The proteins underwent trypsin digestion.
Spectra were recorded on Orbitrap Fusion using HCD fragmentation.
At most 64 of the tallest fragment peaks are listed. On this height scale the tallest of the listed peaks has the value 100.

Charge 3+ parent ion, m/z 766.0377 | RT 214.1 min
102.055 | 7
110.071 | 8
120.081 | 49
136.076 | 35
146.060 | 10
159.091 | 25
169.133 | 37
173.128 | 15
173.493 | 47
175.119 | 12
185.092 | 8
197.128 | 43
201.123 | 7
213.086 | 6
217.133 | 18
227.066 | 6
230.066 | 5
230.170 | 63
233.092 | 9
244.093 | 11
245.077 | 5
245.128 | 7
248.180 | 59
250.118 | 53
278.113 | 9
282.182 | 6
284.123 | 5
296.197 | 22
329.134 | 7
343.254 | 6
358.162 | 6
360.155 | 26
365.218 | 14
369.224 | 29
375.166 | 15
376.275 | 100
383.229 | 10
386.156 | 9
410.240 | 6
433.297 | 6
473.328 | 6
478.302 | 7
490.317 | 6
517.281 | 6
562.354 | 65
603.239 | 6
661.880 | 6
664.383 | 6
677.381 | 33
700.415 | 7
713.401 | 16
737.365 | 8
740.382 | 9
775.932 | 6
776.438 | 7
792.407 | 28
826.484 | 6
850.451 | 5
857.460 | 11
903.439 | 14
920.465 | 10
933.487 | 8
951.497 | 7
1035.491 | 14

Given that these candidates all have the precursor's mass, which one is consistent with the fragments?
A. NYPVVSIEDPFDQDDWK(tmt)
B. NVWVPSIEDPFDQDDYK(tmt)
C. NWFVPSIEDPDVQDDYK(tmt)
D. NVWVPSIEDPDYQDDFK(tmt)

Best fit: A
The number of matched b and y ions is 8 for A, 1 for B, 1 for C and 1 for D.

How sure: 0.99
Annotation: 102.055 (imm(E)); 120.081 (imm(F)); 136.076 (imm(Y)); 159.091 (imm(W)); 169.133 (internal PV-28); 173.128 (internal SI-28); 185.092 (internal DP-28); 197.128 (internal PV); 201.123 (internal SI); 213.086 (internal DP); 217.133 (internal PF-28); 227.066 (internal ED-18); 230.170 (tag ion); 244.093 (internal DQ); 245.077 (internal ED); 245.128 (internal PF); 250.118 (a2); 278.113 (b2); 296.197 (internal PVV); 358.162 (internal IED); 360.155 (internal DPF); 375.166 (b3); 376.275 (y1); 383.229 (internal PVVS); 562.354 (y2); 603.239 (internal PFDQD); 677.381 (y3); 792.407 (y4); 903.439 (y5-17); 920.465 (y5); 1035.491 (y6)